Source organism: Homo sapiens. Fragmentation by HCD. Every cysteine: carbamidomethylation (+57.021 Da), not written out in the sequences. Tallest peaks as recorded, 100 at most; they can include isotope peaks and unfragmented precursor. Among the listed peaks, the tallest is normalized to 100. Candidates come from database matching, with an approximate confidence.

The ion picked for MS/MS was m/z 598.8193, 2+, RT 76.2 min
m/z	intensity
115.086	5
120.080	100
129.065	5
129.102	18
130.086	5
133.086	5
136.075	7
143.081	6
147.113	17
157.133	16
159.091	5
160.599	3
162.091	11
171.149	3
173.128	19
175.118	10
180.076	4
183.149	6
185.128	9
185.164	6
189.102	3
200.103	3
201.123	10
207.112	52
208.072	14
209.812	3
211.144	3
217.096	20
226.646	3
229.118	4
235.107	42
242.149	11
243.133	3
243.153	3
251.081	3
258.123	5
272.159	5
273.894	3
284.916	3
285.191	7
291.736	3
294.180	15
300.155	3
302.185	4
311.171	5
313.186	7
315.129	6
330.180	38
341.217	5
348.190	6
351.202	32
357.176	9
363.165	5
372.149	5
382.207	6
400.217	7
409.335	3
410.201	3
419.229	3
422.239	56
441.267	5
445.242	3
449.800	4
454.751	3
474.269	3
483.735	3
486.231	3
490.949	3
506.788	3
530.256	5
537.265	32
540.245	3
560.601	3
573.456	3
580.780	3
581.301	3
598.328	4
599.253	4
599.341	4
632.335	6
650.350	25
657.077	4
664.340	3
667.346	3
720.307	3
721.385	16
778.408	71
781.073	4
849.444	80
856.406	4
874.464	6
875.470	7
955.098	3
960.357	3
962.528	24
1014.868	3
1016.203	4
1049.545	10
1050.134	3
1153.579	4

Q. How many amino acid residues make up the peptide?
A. A total of 12 residues.

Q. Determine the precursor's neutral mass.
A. Using (m/z − 1.00728) × 2, the mass is 1195.624 Da.

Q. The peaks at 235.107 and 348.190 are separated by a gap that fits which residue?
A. A difference of 113.083 is observed; it matches leucine or isoleucine (L/I), residue mass 113.084.

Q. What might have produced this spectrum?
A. FSLAGALN[Deamidated]AGFK
Estimated probability: 0.99

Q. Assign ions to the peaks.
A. 120.080 immonium F; 129.065 int. AG; 129.102 y1-H2O; 130.086 y1-NH3; 147.113 y1; 157.133 int. LA-CO; 173.128 int. SL-CO; 185.128 int. LA; 200.103 int. AGA; 201.123 int. SL; 207.112 a2; 217.096 b2-H2O; 229.118 int. LN[Deamidated]; 235.107 b2; 242.149 int. LAG; 243.153 int. LAG iso1; 272.159 int. SLA; 294.180 y2; 300.155 int. ALN[Deamidated]; 313.186 int. LAGA; 330.180 b3-H2O; 348.190 b3; 351.202 y3; 357.176 int. GALN[Deamidated]; 419.229 b4; 422.239 y4; 537.265 y5; 650.350 y6; 721.385 y7; 778.408 y8; 849.444 y9; 962.528 y10

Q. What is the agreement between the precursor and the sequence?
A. The deviation from the calculated m/z of 598.8191 is +0.3 ppm.

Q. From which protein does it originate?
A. Glial fibrillary acidic protein (GFAP, P14136), residues 52 to 63.

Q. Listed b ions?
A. b2, b3 and b4.